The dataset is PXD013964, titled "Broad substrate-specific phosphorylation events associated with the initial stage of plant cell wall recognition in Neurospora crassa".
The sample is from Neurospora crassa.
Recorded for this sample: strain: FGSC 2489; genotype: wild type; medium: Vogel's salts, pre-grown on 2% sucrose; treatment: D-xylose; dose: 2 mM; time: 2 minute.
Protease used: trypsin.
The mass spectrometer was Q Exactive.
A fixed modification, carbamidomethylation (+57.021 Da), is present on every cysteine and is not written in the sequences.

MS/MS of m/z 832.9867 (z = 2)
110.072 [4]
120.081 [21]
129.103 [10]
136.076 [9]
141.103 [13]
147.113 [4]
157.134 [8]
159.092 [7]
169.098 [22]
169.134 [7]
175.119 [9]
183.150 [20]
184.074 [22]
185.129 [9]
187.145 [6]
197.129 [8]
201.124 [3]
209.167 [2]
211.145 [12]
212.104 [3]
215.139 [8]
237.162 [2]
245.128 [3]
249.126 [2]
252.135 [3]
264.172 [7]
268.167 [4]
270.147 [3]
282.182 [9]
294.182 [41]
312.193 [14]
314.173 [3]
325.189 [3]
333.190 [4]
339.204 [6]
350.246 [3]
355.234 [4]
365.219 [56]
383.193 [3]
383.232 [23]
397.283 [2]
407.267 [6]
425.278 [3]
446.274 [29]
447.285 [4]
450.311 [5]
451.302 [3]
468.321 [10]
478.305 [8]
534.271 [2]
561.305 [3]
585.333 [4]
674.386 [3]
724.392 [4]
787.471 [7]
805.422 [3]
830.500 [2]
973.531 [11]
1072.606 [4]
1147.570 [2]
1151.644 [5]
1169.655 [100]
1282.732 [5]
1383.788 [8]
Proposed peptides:
1. APITIPVGELLDLASR (confidence 99%)
Molecular formula: C75H129N19O23
Error: +4.8 ppm
Intensity explained: 75%
Cleavages seen: 12 of 15
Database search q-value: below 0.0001
Observed mass: 1663.959 Da
Annotation: a2 (141.103); internal LA-28 (157.134); b2 (169.098); internal PV-28 (169.134); y1 (175.119); internal PI-28 (183.150); internal LA (185.129); internal IT-28 (187.145); internal PV (197.129); internal PI (211.145); internal IT (215.139); y2-17 (245.128); b3-18 (264.172); b3 (282.182); internal PIT-18 (294.182); internal PIT (312.193); y3 (333.190); a4 (355.234); b4-18 (365.219); internal PVGE (383.193); b4 (383.232); internal PITI (425.278); y4 (446.274); b5-18 (478.305); y5 (561.305); y11(2+) (585.333); y6 (674.386); y7 (787.471); y9 (973.531); y10 (1072.606); y11-18 (1151.644); y11 (1169.655); y12 (1282.732); y13 (1383.788)